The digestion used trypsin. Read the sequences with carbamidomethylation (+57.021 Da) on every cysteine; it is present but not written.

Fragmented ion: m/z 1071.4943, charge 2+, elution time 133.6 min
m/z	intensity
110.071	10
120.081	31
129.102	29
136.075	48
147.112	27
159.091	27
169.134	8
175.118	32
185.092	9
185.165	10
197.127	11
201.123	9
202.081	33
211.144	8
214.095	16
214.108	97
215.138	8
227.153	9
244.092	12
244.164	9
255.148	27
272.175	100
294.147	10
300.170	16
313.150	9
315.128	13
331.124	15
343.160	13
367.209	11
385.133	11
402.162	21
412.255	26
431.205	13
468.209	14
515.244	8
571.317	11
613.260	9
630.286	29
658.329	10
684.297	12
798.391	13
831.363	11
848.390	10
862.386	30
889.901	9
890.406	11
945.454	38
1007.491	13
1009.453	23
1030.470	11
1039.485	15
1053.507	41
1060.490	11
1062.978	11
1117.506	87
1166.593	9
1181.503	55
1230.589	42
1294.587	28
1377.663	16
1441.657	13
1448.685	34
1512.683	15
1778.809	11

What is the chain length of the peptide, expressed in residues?
A total of 19 residues.

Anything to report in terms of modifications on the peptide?
Yes. Mods: oxidation on M13 and oxidation on M18.

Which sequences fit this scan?
WISNEAFLGDFGM(ox)GGLHM(ox)K
Conf.: 99%

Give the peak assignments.
imm. H 110.07, imm. F 120.08, y1-H2O 129.10, y1 147.11, imm. W 159.09, a2 272.18, y2 294.15, b2 300.17, NEA internal 315.13, SNE internal 331.12, y3-CH4SO 367.21, SNEA internal 402.16, y3 431.21, b5-NH3 613.26, b5 630.29, y6 658.33, b6-NH3 684.30, y8-CH4SO 798.39, b7-NH3 831.36, b7 848.39, y8 862.39, y9-CH4SO 945.45, y9 1009.45, p-CH4SO^2 1039.49, y10-CH4SO 1060.49, p-NH3^2 1062.98, y11-CH4SO 1117.51, y11 1181.50, y12-CH4SO 1230.59, y12 1294.59, y13-CH4SO 1377.66, y13 1441.66, y14-CH4SO 1448.69, y14 1512.68, y17-CH4SO 1778.81

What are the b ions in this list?
b2, b5 and b7.

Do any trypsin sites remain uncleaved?
No site was missed.